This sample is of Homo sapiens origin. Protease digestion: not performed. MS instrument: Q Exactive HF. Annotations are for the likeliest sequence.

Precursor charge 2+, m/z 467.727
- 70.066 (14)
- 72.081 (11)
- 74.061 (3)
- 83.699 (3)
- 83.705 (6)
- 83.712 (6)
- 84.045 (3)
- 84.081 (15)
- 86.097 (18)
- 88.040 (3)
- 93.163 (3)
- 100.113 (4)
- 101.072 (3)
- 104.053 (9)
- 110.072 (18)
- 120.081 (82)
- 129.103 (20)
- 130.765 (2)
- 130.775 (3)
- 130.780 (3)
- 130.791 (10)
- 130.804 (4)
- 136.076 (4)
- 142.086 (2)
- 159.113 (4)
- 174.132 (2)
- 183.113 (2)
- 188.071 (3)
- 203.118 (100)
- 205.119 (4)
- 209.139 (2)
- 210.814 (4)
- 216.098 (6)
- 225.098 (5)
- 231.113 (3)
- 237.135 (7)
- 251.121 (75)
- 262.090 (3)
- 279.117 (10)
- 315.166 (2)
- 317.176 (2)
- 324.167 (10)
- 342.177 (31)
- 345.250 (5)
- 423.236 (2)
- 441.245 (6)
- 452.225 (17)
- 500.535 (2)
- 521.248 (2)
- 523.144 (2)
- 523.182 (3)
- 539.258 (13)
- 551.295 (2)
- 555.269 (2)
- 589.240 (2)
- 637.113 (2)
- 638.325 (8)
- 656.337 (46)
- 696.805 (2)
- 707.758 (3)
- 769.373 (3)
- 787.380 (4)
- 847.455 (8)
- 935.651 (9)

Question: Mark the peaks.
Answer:
m/z 72.08: imm. V
m/z 84.05: imm. Q-NH3
m/z 101.07: imm. Q
m/z 104.05: imm. M
m/z 110.07: imm. H
m/z 120.08: imm. F
m/z 205.12: y2
m/z 209.14: internal-VH-CO
m/z 216.10: internal-SQ
m/z 225.10: internal-HS
m/z 237.14: internal-VH
m/z 251.12: a2
m/z 279.12: b2
m/z 315.17: internal-SQV
m/z 324.17: y3-H2O
m/z 342.18: y3
m/z 423.24: y4-H2O
m/z 441.25: y4
m/z 452.23: internal-SQVH
m/z 551.30: y5-H2O
m/z 638.33: y6-H2O
m/z 656.34: y6
m/z 769.37: y7-H2O
m/z 787.38: y7

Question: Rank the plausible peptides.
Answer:
1. FMSQVHSV (confidence 0.99)

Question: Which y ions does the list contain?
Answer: y2, y3, y4, y6 and y7.